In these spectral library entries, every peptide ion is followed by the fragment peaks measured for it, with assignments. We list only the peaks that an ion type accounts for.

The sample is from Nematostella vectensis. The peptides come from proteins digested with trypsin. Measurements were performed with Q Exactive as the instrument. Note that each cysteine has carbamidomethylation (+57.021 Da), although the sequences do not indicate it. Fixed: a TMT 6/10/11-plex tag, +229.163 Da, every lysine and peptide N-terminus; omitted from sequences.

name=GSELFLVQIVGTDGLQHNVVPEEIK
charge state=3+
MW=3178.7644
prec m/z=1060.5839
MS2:
(101.070, 62) <Imm-Q>
(110.070, 284) <Imm-H>
(120.079, 45) <Imm-F>
(228.131, 69) <VQ internal>
(230.167, 217) <tag ion>
(252.106, 82) <HN internal>
(341.213, 37) <LVQ internal>
(351.173, 63) <HNV internal>
(376.271, 254) <y1>
(450.240, 66) <HNVV internal>
(489.354, 130) <y2>
(503.259, 130) <b3>
(616.342, 155) <b4>
(618.394, 93) <y3>
(735.413, 36) <a5>
(763.409, 303) <b5>
(844.486, 999) <y5>
(848.501, 32) <a6>
(876.491, 439) <b6>
(943.554, 260) <y6>
(975.559, 434) <b7>
(1042.621, 104) <y7>
(1103.616, 274) <b8>
(1156.663, 130) <y8>
(1216.700, 179) <b9>
(1293.720, 115) <y9>
(1315.765, 112) <b10>
(1588.861, 36) <b13>
(1591.881, 30) <y12>
(1645.885, 38) <b14>
(2024.077, 36) <b17>
(2138.118, 107) <b18>
(2237.182, 68) <b19>
(2336.248, 31) <b20>
END
Conf.: probable, 90%